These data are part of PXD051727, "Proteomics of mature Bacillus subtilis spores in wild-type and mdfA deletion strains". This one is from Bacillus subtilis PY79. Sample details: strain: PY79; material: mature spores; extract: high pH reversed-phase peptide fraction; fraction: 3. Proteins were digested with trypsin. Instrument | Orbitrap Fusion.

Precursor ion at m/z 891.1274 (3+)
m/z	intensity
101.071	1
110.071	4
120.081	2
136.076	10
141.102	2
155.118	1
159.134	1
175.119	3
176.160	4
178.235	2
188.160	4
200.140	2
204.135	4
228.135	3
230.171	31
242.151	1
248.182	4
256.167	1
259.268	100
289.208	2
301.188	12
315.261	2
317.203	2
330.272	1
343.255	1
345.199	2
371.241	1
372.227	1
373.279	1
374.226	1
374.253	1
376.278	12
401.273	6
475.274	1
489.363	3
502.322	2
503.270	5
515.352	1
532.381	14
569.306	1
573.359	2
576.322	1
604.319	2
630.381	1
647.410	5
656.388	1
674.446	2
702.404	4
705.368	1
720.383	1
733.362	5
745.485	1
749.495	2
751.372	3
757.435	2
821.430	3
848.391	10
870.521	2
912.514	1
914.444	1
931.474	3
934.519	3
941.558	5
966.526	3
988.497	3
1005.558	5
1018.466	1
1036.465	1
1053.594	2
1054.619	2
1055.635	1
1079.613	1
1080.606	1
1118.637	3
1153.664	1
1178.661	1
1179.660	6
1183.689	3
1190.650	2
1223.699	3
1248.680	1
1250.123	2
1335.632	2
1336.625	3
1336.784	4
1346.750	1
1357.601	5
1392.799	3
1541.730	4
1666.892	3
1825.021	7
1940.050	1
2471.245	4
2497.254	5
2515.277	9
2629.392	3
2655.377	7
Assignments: -
Top candidate: unassigned
Measured neutral mass: 2670.360 Da